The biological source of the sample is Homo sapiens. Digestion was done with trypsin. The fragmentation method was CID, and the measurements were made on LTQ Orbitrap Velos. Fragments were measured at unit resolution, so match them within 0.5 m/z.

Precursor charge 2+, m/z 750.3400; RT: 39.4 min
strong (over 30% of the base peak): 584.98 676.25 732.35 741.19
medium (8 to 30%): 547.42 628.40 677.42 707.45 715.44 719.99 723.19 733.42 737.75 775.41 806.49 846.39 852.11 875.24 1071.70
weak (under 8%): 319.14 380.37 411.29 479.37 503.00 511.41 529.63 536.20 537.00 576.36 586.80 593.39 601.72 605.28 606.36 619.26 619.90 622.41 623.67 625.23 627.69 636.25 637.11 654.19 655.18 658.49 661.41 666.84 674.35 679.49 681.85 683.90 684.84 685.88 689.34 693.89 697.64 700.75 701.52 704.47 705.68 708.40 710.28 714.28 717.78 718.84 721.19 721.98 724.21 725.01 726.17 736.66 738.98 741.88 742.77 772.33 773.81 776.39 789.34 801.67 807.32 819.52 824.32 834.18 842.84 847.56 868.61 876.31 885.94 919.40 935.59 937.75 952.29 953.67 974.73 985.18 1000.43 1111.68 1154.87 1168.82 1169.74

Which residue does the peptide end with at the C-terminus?
Lysine, K.

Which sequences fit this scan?
EDSPPQAVEDLDGK
How sure: 99%

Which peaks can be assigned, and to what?
y11++	584.98
precursor-H2O++	741.19
y6	676.25
y12++	628.40
y8	846.39
y7	775.41
b8-H2O	806.49
y6 13C	677.42
y10	1071.70
y5	547.42
b7-H2O	707.45
y8 13C	847.56
b8	824.32
y7 13C	776.39
y3	319.14
b6-H2O	636.25
b6	654.19

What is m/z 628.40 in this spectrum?
The ion observed at m/z 628.40 is y12++. It represents the last 12 residues (SPPQAVEDLDGK), charge 2+.